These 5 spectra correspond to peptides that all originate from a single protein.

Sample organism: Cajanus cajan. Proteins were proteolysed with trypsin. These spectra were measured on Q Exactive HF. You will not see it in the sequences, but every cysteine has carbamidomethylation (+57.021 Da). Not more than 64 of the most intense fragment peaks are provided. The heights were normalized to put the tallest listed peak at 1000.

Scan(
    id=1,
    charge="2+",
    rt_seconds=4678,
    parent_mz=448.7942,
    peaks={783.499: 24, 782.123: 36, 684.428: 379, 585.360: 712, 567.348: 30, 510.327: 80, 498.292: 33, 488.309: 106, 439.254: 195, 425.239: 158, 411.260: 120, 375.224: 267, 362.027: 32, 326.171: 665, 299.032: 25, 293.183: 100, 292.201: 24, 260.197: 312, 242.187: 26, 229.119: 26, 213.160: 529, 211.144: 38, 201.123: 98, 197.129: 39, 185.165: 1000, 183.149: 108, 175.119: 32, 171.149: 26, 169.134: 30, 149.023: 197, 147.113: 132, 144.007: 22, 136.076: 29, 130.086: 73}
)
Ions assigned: 147.11: y1 +K; 260.20: y2 +L; 375.22: y3 +D; 488.31: y4 +I; 585.36: y5 +P; 293.18: y5++; 684.43: y6 +V; 783.50: y7 +V; 213.16: b2 +LV; 130.09: y1-NH3; 242.19: y2-H2O; 567.35: y5-H2O; 185.17: a2; 169.13: int(VP-CO); 183.15: int(PI-CO); 197.13: int(VP); 201.12: int(ID-CO); 211.14: int(PI); 229.12: int(ID); 326.17: int(PID); 425.24: int(VPID); 439.25: int(PIDL)
Likeliest peptide: LVVPIDLK
Confidence in the match: 99%

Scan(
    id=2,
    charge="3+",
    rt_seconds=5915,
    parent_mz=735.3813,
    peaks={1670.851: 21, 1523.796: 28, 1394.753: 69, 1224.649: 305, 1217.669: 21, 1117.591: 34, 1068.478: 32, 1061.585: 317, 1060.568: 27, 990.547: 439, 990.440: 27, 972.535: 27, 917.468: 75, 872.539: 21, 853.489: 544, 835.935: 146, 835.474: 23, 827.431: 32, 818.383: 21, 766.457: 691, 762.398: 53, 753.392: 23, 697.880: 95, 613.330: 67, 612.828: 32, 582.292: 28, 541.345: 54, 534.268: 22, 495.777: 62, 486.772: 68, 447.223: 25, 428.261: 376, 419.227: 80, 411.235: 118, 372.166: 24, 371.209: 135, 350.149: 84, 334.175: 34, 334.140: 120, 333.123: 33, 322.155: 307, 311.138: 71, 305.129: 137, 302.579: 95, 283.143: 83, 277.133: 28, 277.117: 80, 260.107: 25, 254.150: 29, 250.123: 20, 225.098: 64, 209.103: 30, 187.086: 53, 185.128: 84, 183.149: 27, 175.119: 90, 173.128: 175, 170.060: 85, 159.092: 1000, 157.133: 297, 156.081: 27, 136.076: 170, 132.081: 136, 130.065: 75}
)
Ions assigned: 175.12: y1 +R; 428.26: y4 +PGV; 541.35: y5 +I; 766.46: y7 +PQ; 853.49: y8 +S; 990.55: y9 +H; 495.78: y9++; 1061.59: y10 +A; 1224.65: y11 +Y; 612.83: y11++; 1394.75: y13 +GI; 697.88: y13++; 1523.80: y14 +E; 762.40: y14++; 1670.85: y15 +F; 835.94: y15++; 917.47: y16++ +Y; 185.13: b2 +AI; 371.21: b3 +W; 534.27: b4 +Y; 411.24: y4-NH3; 835.47: y8-H2O; 972.54: y9-H2O; 486.77: y9-H2O++; 753.39: y14-H2O++; 157.13: a2; 209.10: int(AH); 225.10: int(HS); 254.15: int(PGV); 277.12: int(FE); 283.14: int(YF-CO); 311.14: int(YF); 322.16: int(WY-CO); 334.14: int(FEG); 334.18: int(GIY); 350.15: int(WY); 372.17: int(YAH); 447.22: int(FEGI); 136.08: immonium Y; 159.09: immonium W
Likeliest peptide: AIWYFEGIYAHSPQIPGVR
Confidence in the match: 99%

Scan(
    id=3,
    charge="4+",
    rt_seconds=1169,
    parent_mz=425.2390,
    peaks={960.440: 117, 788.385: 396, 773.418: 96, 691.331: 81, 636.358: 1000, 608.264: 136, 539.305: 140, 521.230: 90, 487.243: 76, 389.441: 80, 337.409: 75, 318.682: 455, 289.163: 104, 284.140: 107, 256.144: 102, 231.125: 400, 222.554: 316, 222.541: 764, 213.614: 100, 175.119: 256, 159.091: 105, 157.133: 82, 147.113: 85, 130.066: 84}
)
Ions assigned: 175.12: y1 +R; 289.16: y2 +N; 213.61: y3++ +H; 539.31: y4 +L; 636.36: y5 +P; 318.68: y5++; 773.42: y6 +H; 256.14: int(PW-CO); 284.14: int(PW); 159.09: immonium W
Likeliest peptide: KKPWEQKHPLHNR
Confidence in the match: 99%

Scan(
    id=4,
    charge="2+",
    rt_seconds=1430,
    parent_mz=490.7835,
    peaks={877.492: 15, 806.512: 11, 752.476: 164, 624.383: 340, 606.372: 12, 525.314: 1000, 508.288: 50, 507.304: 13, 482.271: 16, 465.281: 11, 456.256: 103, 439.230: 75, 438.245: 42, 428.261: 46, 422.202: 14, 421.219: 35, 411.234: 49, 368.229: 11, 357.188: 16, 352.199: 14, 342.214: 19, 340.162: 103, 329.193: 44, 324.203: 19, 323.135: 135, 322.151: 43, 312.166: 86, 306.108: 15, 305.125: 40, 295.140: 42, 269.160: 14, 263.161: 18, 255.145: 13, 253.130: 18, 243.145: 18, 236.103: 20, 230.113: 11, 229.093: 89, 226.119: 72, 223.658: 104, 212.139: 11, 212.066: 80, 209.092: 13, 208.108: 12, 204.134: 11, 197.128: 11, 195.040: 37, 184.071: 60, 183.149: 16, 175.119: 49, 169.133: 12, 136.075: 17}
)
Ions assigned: 175.12: y1 +R; 329.19: y3 +GP; 428.26: y4 +V; 525.31: y5 +P; 263.16: y5++; 624.38: y6 +V; 752.48: y7 +K; 229.09: b2 +NN; 357.19: b3 +K; 456.26: b4 +V; 255.15: y2-NH3; 312.17: y3-NH3; 411.23: y4-NH3; 508.29: y5-NH3; 368.23: y7-NH3++; 212.07: b2-NH3; 340.16: b3-NH3; 438.25: b4-H2O; 439.23: b4-NH3; 482.27: precursor-NH3++; 169.13: int(VP-CO); 197.13: int(VP); 243.15: int(NK); 342.21: int(NKV)
Likeliest peptide: NNKVPVGPR
Confidence in the match: 99%

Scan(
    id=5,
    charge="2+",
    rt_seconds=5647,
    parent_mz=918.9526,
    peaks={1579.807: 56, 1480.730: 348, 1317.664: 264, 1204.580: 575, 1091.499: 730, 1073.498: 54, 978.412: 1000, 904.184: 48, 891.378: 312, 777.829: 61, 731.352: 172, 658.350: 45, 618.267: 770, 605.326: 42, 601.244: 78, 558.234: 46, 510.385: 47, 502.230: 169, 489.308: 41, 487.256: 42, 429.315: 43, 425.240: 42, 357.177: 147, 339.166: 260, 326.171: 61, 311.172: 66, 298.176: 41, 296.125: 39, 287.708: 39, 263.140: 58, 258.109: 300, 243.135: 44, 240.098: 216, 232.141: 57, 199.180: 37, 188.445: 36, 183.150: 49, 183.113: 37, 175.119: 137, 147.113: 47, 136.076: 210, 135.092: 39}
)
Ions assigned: 175.12: y1 +R; 232.14: y2 +G; 618.27: y5 +PCE; 731.35: y6 +I; 891.38: y7 +C; 978.41: y8 +S; 1091.50: y9 +L; 1204.58: y10 +L; 1317.66: y11 +L; 1480.73: y12 +Y; 1579.81: y13 +V; 258.11: b2 +EQ; 357.18: b3 +V; 601.24: y5-NH3; 240.10: b2-H2O; 339.17: b3-H2O; 502.23: b4-H2O; 263.14: int(VY); 489.31: int(VYLL); 136.08: immonium Y
Likeliest peptide: EQVYLLLSCIPCEGR
Confidence in the match: 99%

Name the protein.
Formamidase (KK1_001402, A0A151SKB1).

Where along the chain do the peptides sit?
LVVPIDLK (8-15), KKPWEQKHPLHNR (16-28), AIWYFEGIYAHSPQIPGVR (224-242), EQVYLLLSCIPCEGR (462-476), NNKVPVGPR (505-513).

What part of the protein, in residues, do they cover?
64 of 539 residues (12%).